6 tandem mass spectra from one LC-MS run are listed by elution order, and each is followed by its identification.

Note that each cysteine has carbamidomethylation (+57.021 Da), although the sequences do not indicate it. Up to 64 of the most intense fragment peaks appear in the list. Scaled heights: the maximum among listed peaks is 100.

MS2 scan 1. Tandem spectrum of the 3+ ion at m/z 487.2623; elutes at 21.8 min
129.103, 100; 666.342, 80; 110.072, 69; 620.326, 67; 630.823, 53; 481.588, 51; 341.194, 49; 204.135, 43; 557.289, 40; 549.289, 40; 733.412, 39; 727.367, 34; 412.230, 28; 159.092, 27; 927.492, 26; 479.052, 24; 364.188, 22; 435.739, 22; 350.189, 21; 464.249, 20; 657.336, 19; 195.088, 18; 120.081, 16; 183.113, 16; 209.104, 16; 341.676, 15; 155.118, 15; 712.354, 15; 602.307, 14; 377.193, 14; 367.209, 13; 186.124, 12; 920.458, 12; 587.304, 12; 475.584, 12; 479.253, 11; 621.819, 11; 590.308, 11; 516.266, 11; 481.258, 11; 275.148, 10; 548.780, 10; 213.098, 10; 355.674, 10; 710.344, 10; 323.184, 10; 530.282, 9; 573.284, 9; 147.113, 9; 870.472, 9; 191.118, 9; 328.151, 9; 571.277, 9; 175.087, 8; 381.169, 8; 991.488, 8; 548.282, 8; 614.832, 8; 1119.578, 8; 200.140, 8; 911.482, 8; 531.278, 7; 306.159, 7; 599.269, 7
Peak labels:
147.113: y1
204.135: y2
341.194: y3
412.230: y4
549.289: y5
275.148: y5 2+
620.326: y6
733.412: y7
367.209: y7 2+
870.472: y8
435.739: y8 2+
927.492: y9
464.249: y9 2+
557.289: y10 2+
630.823: y11 2+
666.342: y12 2+
200.140: b2
590.308: b5
727.367: b6
364.188: b6 2+
911.482: b8
1119.578: b10
657.336: b12 2+
129.103: y1-H2O
186.124: y2-H2O
323.184: y3-H2O
548.780: y10-NH3 2+
183.113: b2-NH3
516.266: b4-NH3
573.284: b5-NH3
710.344: b6-NH3
355.674: b6-NH3 2+
481.258: parent-H2O 3+
481.588: parent-NH3 3+
195.088: internal GH
209.104: internal AH
381.169: internal WGH
110.072: Imm-H
120.081: Imm-F
159.092: Imm-W
Top hit: KAFWGHLAHAHGK
Probability: 99%
Alternative assignments: n/a
Formula: C69H98N22O14; Calculated monoisotopic mass: 1458.7633 Da; Bonds covered: 12 of 12; Organism: Homo sapiens

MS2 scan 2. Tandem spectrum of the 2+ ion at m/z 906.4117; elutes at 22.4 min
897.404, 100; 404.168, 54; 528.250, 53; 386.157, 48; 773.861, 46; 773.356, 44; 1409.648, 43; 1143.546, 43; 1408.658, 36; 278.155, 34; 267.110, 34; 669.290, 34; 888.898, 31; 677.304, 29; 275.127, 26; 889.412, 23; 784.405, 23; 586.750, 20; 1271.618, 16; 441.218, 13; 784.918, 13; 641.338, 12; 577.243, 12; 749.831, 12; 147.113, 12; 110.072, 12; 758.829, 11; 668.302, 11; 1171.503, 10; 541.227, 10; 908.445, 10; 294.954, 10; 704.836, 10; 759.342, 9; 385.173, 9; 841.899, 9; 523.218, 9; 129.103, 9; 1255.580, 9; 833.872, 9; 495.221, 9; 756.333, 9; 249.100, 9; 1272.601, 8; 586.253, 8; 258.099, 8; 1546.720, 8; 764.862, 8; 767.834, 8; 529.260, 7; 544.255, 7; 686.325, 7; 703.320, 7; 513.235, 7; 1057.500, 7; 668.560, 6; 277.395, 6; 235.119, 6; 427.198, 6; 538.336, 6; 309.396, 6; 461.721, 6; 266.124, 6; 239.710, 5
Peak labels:
147.113: y1
278.155: y2
441.218: y3
528.250: y4
641.338: y5
1143.546: y10
1271.618: y11
1408.658: y12
704.836: y12 2+
773.356: y13 2+
841.899: y14 2+
267.110: b2
404.168: b3
541.227: b4
669.290: b5
1171.503: b10
586.253: b10 2+
767.834: b13 2+
129.103: y1-H2O
427.198: y7-NH3 2+
249.100: b2-H2O
386.157: b3-H2O
523.218: b4-H2O
577.243: b10-H2O 2+
677.304: b12-H2O 2+
758.829: b13-H2O 2+
513.235: a4
897.404: parent-H2O 2+
266.124: internal HQ
275.127: internal HH
110.072: Imm-H
773.861: y13 2+ 13C
Top hit: EHHHQSSVNN(deam)ISYMK
Probability: 85%
Alternative assignments: EHHHQSSVN(deam)NISYMK - 15%
Formula: C76H114N24O26S; Calculated monoisotopic mass: 1810.8057 Da; Bonds covered: 10 of 14; Organism: Homo sapiens

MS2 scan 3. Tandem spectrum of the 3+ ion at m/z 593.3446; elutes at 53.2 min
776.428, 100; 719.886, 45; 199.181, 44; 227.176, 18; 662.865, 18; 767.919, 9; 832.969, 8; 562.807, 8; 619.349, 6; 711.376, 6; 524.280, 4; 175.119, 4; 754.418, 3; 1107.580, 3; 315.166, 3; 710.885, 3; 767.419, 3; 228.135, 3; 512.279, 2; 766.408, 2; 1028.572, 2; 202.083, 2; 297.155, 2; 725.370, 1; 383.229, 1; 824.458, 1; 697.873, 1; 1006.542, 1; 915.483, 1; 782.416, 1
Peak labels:
175.119: y1
524.280: y4
766.408: y6
512.279: y8 2+
562.807: y9 2+
619.349: y10 2+
662.865: y11 2+
719.886: y12 2+
776.428: y13 2+
832.969: y14 2+
227.176: b2
1107.580: y9-NH3
710.885: y12-H2O 2+
711.376: y12-NH3 2+
767.419: y13-H2O 2+
767.919: y13-NH3 2+
824.458: y14-NH3 2+
199.181: a2
202.083: internal NS
228.135: internal IN
297.155: internal INS-H2O
315.166: internal INS
Top hit: LIINSITTRIEFTTR
Probability: 99%
Alternative assignments: n/a
Formula: C79H136N22O24; Calculated monoisotopic mass: 1777.0098 Da; Bonds covered: 10 of 14; Organism: Homo sapiens

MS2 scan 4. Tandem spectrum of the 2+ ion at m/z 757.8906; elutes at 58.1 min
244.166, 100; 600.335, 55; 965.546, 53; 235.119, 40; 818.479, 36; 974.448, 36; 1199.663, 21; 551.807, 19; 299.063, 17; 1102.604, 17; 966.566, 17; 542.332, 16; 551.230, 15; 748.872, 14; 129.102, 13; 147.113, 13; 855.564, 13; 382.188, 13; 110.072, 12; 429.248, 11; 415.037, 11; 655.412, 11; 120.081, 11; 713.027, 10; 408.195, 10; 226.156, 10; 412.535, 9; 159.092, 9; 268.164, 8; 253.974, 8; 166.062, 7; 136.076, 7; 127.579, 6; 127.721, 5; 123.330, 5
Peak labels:
147.113: y1
244.166: y2
429.248: y4
542.332: y5
655.412: y6
818.479: y7
965.546: y8
1102.604: y9
551.807: y9 2+
1199.663: y10
600.335: y10 2+
129.102: y1-H2O
226.156: y2-H2O
235.119: internal PH
382.188: internal PHF
110.072: Imm-H
120.081: Imm-F
136.076: Imm-Y
Top hit: (ac)-CLPHFYIIGQPK
Probability: 90%
Alternative assignments: n/a
Formula: C72H107N17O17S; Calculated monoisotopic mass: 1513.7752 Da; Bonds covered: 9 of 11; Organism: Homo sapiens

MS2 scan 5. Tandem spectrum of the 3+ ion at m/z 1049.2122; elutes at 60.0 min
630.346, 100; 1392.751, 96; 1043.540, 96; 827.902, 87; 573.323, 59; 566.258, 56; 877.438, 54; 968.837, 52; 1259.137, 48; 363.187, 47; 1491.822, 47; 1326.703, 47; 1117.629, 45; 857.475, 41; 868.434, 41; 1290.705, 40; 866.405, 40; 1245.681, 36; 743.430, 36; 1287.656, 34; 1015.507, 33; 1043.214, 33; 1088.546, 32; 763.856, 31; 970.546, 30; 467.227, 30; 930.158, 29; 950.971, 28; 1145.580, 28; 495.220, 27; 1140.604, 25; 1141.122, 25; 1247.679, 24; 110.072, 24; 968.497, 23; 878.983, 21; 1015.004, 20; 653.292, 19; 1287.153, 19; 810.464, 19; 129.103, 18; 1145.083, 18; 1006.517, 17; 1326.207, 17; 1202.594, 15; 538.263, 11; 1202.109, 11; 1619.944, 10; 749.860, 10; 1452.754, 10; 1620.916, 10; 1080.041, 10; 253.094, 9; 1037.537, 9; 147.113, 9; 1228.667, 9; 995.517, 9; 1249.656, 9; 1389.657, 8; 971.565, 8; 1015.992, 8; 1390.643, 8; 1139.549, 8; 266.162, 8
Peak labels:
147.113: y1
363.187: y3
573.323: y5
630.346: y6
743.430: y7
857.475: y8
970.546: y9
1117.629: y10
1245.681: y11
1392.751: y12
1491.822: y13
810.464: y14 2+
878.983: y15 2+
1140.604: y19 2+
1290.705: y22 2+
1326.207: y23 2+
930.158: y24 3+
968.497: y25 3+
495.220: b4
566.258: b5
653.292: b6
866.405: b8
1389.657: b12
763.856: b13 2+
827.902: b14 2+
877.438: b15 2+
950.971: b16 2+
1015.004: b17 2+
1088.546: b18 2+
1145.083: b19 2+
1202.109: b20 2+
1287.153: b22 2+
129.103: y1-H2O
1228.667: y11-NH3
1139.549: b10-H2O
868.434: b15-H2O 2+
1080.041: b18-NH3 2+
1249.656: b21-H2O 2+
467.227: a4
538.263: a5
1043.214: parent-H2O 3+
1043.540: parent-NH3 3+
253.094: internal DH
266.162: internal HK
110.072: Imm-H
968.837: y25 3+ 13C
1015.507: b17 2+ 13C
1145.580: b19 2+ 13C
1287.656: b22 2+ 13C
1326.703: y23 2+ 13C
Top hit: LEDHASNVKYTMHKVFQFLNLGPLSEK
Probability: 99%
Alternative assignments: n/a
Formula: C143H221N37O41S; Calculated monoisotopic mass: 3144.6066 Da; Bonds covered: 19 of 26; Organism: Homo sapiens

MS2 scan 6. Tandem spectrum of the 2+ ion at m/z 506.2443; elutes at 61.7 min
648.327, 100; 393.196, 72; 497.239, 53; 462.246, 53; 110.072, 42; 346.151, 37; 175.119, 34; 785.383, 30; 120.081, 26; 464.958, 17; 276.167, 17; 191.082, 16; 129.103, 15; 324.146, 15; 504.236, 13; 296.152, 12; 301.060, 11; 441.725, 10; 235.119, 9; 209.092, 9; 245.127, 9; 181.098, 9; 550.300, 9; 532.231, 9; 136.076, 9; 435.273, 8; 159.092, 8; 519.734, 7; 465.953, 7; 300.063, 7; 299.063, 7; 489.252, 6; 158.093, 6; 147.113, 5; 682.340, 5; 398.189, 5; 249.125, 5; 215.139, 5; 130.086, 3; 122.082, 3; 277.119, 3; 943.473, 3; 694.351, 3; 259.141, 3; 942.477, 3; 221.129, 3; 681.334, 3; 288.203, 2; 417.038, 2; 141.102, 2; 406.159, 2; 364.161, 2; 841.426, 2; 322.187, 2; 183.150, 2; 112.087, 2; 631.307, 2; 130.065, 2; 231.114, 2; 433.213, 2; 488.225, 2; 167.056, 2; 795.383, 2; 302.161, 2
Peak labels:
175.119: y1
276.167: y2
462.246: y3
648.327: y4
785.383: y5
393.196: y5 2+
441.725: y6 2+
364.161: b3
158.093: y1-NH3
259.141: y2-NH3
433.213: y6-NH3 2+
209.092: b2-H2O
346.151: b3-H2O
532.231: b4-H2O
497.239: parent-H2O 2+
235.119: internal PH
296.152: internal HW-CO
324.146: internal HW
110.072: Imm-H
112.087: Imm-R-NH3
159.092: Imm-W
Top hit: EPHWWTR
Probability: 99%
Alternative assignments: n/a
Formula: C48H62N14O11; Calculated monoisotopic mass: 1010.4722 Da; Bonds covered: 6 of 6; Organism: Homo sapiens

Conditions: The sample analysed here came from Homo sapiens. The protein sample was treated with trypsin for digestion. The method of fragmentation was HCD.